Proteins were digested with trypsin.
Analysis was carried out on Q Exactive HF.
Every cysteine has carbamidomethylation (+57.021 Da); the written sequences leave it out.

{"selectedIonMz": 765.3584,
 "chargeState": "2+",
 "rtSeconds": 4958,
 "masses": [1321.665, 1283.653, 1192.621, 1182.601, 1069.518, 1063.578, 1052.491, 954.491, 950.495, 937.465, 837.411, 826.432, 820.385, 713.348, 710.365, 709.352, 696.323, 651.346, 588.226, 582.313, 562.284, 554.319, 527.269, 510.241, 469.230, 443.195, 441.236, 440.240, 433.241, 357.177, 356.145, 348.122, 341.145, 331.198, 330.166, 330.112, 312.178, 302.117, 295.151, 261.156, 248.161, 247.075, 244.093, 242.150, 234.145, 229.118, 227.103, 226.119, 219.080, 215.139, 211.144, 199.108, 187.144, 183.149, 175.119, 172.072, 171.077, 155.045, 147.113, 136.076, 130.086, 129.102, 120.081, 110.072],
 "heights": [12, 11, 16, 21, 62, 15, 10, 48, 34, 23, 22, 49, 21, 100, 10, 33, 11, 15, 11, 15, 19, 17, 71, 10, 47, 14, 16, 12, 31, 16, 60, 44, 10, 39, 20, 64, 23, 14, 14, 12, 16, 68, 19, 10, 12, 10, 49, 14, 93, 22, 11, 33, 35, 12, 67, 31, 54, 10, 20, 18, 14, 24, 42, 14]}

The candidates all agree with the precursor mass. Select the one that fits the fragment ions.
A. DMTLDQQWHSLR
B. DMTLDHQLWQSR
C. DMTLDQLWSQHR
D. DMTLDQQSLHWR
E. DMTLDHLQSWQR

Best fit: C

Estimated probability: 0.99
Annotation:
H immonium: 110.07
y1+: 175.12
int TL-CO: 187.14
int TL: 215.14
a2+: 219.08
int LD: 229.12
int QL: 242.15
int DQ: 244.09
b2+: 247.08
y2-NH3+: 295.15
y2+: 312.18
b3-H2O+: 330.11
int TLD: 330.17
b3+: 348.12
int LDQ: 357.18
y3+: 440.24
b4-H2O+: 443.20
y4-NH3+: 510.24
y4+: 527.27
y5-NH3+: 696.32
y5+: 713.35
y6+: 826.43
y7-NH3+: 937.47
y7+: 954.49
y8-NH3+: 1052.49
y8+: 1069.52
y9+: 1182.60
y10+: 1283.65